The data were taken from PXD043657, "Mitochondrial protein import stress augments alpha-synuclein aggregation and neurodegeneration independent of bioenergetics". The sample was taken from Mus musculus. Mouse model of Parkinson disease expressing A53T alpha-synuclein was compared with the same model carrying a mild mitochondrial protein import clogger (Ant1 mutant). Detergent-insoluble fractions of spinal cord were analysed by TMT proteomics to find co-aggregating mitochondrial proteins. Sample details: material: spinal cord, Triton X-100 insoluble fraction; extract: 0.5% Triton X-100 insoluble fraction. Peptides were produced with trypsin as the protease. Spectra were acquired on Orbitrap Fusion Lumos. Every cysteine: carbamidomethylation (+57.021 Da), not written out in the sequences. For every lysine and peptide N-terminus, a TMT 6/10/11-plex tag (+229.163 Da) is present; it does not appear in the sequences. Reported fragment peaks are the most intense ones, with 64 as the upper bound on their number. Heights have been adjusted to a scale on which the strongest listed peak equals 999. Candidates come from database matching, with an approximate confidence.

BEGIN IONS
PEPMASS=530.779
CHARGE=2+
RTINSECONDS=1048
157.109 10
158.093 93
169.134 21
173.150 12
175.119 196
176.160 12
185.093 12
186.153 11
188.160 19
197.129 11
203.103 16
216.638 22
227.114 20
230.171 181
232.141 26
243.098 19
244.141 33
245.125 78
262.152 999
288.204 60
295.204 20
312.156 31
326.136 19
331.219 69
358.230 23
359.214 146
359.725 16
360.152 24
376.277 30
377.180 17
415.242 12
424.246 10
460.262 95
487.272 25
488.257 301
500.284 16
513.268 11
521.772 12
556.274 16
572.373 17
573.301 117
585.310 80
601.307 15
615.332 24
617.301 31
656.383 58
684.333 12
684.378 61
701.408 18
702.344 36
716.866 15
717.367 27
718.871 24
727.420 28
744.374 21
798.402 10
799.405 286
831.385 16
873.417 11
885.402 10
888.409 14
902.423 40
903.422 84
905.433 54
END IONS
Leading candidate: EEPVDSR - firm, 99%
PTMs: only the fixed ones
Calculated mass: 1059.5399 Da
Matched intensity: 77%
Bonds covered: 6 of 6
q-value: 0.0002
From protein: Methyl-CpG-binding protein 2 (Mecp2, Q9Z2D6)
Neutral mass: 1059.543 Da
Assignments:
y1-H2O: 157.11
y1-NH3: 158.09
internal PV-CO: 169.13
y1: 175.12
internal PV: 197.13
intact tag: 230.17
y2-H2O: 244.14
y2-NH3: 245.13
y2: 262.15
internal PVD: 312.16
a1: 331.22
b1: 359.21
y3-NH3: 360.15
y3: 377.18
a2: 460.26
b2: 488.26
precursor-H2O++: 521.77
y5-NH3: 556.27
y5: 573.30
b3: 585.31
a4: 656.38
y6-H2O: 684.33
b4: 684.38
y6: 702.34
b5: 799.41